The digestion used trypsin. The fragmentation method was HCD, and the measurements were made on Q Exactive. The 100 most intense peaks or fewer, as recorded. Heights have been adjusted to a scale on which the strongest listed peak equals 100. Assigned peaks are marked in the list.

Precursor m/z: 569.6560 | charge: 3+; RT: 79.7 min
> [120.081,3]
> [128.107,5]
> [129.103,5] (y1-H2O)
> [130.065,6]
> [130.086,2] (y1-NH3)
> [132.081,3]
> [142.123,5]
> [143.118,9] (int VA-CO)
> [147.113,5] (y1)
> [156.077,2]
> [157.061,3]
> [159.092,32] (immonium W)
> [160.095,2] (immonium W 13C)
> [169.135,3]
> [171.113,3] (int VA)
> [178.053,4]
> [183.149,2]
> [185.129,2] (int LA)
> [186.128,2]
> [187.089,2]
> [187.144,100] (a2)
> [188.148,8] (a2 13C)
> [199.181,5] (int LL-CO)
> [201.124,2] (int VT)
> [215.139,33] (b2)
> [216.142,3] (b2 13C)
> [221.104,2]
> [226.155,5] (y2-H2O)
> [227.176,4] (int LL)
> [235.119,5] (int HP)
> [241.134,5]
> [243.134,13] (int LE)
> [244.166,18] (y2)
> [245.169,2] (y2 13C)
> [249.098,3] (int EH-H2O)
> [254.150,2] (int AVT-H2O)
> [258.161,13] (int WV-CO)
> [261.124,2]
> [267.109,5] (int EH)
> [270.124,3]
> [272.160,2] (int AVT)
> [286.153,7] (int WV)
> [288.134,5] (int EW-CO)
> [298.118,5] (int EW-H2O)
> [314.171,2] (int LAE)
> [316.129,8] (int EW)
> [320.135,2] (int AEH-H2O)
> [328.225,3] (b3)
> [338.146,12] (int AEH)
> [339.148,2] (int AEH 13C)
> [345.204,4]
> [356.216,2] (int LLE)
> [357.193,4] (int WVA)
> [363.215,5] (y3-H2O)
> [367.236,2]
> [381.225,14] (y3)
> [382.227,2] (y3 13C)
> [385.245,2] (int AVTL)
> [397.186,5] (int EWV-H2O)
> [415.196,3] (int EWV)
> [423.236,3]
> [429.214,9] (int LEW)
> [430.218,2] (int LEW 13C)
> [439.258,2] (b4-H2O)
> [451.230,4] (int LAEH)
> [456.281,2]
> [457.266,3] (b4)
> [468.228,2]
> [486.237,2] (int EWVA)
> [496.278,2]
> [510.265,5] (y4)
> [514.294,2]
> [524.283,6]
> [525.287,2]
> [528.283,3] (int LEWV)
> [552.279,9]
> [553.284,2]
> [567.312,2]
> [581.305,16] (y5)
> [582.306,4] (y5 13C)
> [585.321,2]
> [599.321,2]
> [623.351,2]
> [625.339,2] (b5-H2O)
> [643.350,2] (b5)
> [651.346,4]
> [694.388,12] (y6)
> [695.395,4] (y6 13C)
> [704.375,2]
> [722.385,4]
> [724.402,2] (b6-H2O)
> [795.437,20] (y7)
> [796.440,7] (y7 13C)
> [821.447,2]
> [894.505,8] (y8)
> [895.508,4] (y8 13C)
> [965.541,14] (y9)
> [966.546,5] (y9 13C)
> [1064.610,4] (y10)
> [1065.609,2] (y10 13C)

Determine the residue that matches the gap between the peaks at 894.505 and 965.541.
Gap of 71.036 observed, consistent with residue mass 71.037 for alanine (A).

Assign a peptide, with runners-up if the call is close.
TLLEWVAVTLAEHPK - near certain, 99%

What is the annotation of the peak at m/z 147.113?
m/z 147.113 is labelled y1, which refers to the last residue (K), charge 1+.

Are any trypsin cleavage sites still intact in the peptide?
No missed sites.

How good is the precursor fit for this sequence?
Against the calculated m/z of 569.6540, the error is +3.4 ppm.